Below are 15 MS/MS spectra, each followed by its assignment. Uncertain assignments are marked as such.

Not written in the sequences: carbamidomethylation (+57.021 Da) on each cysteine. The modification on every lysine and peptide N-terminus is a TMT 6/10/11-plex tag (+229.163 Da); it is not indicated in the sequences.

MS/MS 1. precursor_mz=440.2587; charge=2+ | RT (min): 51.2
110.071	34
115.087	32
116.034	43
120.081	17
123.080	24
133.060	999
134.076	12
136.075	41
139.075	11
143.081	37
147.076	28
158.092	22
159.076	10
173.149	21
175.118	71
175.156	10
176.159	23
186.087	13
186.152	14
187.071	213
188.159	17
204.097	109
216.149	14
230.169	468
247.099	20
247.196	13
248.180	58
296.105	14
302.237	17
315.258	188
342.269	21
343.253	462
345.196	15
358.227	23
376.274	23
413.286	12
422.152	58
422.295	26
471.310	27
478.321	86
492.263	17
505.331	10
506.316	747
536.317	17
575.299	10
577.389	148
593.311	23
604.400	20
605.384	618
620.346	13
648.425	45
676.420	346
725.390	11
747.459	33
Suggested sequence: no peptide assigned

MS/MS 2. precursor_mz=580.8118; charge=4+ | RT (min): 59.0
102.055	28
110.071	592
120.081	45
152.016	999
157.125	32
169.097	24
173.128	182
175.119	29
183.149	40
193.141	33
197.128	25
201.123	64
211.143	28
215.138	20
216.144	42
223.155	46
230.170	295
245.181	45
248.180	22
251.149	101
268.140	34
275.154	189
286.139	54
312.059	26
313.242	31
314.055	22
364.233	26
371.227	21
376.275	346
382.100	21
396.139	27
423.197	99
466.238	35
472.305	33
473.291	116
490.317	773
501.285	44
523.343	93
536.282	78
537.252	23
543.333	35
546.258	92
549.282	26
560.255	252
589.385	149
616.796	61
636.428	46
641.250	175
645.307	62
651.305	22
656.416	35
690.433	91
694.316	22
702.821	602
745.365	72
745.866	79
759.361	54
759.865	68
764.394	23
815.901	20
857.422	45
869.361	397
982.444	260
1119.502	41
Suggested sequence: not identified

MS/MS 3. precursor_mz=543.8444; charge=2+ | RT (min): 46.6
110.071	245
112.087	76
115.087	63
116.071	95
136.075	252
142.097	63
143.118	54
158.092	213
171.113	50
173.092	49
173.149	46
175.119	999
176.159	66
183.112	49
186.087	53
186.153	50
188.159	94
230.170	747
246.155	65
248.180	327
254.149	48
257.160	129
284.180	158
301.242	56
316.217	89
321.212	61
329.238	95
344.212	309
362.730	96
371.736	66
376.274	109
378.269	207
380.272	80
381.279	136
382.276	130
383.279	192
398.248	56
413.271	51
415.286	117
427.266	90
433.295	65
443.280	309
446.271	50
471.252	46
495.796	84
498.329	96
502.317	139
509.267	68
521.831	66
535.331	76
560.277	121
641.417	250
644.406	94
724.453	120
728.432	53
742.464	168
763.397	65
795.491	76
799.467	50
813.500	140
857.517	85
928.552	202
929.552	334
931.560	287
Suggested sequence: NVVVTAVR [0.85]
Peak annotations:
175.119 → y1
230.170 → tag ion
344.212 → b1
443.280 → b2
641.417 → b4
158.092 → y1-17
742.464 → b5
813.500 → b6
257.160 → y2-17
724.453 → b5-18
415.286 → a2
644.406 → y6
316.217 → a1
112.087 → immonium R-17
535.331 → parent-17(2+)
795.491 → b6-18
446.271 → y4

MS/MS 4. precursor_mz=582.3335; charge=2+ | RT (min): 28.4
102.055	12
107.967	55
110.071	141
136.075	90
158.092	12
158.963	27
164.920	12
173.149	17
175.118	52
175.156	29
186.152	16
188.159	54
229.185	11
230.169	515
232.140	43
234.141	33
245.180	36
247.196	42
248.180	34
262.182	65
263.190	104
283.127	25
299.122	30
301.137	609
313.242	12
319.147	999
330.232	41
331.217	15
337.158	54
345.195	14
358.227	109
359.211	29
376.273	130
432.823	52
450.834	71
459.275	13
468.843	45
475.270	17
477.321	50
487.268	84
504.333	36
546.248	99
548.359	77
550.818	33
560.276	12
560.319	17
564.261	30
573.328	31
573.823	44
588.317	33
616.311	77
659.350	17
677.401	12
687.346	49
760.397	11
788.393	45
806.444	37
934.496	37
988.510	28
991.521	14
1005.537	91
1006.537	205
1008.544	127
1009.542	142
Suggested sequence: unassigned

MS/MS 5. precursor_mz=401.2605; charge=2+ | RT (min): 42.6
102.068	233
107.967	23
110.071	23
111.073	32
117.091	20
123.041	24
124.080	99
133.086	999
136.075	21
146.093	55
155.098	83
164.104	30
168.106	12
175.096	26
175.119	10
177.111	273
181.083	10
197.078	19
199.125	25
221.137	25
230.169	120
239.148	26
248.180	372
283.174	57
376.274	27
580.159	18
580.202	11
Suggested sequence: none found

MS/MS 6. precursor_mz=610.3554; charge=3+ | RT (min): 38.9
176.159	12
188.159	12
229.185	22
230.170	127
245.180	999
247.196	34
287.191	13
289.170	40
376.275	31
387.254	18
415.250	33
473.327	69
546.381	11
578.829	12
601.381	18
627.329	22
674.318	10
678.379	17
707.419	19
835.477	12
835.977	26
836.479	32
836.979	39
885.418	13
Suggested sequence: unidentified

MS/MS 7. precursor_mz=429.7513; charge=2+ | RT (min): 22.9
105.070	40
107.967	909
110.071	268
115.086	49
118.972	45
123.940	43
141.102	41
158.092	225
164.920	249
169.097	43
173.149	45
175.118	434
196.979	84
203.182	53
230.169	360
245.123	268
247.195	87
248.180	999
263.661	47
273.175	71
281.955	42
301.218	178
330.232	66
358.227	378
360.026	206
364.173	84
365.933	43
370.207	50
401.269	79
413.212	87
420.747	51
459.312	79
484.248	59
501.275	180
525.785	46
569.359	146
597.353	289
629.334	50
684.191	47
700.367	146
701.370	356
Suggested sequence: unassigned

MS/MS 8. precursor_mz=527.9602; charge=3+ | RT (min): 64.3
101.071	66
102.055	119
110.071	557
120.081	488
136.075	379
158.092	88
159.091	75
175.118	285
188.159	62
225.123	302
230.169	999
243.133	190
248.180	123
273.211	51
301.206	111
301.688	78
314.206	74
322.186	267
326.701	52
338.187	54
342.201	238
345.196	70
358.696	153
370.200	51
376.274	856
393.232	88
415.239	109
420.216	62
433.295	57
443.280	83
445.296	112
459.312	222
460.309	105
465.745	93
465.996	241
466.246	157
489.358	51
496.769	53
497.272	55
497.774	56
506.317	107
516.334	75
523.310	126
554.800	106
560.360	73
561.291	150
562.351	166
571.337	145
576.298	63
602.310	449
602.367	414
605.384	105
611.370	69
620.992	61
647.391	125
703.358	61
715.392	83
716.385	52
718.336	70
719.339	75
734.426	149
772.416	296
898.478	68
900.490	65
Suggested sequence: AWDIGVSTM[+15.9949]K [0.75]
Peak annotations:
230.169 → tag ion
376.274 → y1
602.310 → b3
772.416 → b5
459.312 → y2-64
523.310 → y2
647.391 → y4-64
301.206 → b1
715.392 → b4
159.091 → immonium W
560.360 → y3-64
273.211 → a1

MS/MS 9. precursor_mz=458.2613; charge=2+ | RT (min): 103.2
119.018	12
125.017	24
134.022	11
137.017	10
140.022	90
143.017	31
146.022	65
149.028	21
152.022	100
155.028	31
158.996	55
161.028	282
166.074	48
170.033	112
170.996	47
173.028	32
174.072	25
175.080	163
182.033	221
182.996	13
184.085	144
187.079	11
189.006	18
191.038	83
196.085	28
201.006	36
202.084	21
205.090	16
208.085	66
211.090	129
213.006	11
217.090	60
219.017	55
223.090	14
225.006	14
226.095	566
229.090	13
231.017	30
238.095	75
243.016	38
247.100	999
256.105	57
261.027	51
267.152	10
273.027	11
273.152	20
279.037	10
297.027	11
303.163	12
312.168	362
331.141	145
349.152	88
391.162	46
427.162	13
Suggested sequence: no confident match

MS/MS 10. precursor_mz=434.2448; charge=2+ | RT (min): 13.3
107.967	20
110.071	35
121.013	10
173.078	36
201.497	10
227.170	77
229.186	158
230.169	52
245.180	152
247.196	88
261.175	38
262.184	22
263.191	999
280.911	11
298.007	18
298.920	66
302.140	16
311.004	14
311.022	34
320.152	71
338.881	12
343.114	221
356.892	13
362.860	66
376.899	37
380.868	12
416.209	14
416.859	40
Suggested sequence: not identified

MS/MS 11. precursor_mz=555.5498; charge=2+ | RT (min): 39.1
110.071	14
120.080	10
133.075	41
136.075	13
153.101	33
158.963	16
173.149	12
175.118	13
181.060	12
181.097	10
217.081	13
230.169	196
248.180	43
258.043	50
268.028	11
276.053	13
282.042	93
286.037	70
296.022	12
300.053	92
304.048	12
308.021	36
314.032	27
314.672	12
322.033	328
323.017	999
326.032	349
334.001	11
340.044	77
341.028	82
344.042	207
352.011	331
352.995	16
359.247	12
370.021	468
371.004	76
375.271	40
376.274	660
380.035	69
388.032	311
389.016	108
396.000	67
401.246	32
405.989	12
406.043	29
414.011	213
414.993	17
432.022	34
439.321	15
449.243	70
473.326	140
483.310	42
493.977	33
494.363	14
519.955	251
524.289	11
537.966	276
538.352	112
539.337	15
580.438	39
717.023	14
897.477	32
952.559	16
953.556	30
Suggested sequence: none found

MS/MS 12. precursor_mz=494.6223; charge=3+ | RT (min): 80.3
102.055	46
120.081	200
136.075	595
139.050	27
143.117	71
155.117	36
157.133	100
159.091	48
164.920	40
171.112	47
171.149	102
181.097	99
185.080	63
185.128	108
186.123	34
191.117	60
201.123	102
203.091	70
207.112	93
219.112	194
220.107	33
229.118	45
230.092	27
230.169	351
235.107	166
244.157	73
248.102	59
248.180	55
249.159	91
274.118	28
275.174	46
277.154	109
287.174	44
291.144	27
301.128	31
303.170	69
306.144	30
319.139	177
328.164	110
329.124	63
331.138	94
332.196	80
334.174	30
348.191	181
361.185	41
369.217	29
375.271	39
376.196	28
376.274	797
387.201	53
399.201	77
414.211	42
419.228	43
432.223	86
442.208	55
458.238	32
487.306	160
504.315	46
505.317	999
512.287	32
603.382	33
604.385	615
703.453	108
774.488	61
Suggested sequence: unknown

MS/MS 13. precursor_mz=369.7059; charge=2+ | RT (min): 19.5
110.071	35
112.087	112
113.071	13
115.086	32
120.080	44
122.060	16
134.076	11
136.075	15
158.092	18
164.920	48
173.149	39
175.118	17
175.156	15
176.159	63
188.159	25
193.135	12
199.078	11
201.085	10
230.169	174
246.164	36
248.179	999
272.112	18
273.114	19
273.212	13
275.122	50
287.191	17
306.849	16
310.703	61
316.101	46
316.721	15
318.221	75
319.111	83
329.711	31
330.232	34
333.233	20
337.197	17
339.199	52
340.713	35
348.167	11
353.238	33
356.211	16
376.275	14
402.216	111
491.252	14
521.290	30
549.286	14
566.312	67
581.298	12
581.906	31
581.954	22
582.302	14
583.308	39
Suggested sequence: unidentified

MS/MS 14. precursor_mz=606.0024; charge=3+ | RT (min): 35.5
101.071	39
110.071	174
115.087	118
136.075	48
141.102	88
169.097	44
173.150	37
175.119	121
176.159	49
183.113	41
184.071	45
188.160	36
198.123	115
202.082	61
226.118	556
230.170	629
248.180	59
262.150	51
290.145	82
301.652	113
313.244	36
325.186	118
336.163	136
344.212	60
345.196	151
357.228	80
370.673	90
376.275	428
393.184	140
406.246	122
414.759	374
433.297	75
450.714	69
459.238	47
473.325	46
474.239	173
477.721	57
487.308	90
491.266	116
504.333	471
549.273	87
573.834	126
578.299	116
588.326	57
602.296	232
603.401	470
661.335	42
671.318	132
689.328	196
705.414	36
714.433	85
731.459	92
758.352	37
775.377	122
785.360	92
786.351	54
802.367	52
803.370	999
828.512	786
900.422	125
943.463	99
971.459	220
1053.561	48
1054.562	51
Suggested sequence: none found

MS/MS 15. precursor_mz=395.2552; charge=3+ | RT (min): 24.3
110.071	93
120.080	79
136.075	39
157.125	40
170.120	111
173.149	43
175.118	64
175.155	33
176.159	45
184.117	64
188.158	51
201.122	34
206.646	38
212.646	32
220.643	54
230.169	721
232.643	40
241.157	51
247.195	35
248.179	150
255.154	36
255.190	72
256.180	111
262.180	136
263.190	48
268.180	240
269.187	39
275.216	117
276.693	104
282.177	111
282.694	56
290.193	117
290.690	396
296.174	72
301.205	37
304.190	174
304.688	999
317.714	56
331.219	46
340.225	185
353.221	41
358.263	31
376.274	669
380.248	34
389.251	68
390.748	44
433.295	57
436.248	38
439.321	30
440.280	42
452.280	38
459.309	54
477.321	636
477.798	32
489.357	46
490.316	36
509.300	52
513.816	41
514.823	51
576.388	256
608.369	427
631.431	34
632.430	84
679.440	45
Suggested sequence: AGHLVTK [0.40]
Peak annotations:
304.688 → b4(2+)
230.169 → tag ion
376.274 → y1
477.321 → y2
608.369 → b4
576.388 → y3
110.071 → immonium H
389.251 → parent-18(3+)
459.309 → y2-18
301.205 → b1
201.122 → int. VT
358.263 → y1-18

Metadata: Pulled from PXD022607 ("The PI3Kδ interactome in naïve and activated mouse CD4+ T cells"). Sample organism: Mus musculus. Sample details: material: CD4+ T cell blasts; extract: streptavidin affinity purification; mixed: p110δ-AviTag vs control pull-down, unstimulated vs TCR-stimulated. Digest: trypsin. Instrument and fragmentation method: Q Exactive Plus, HCD.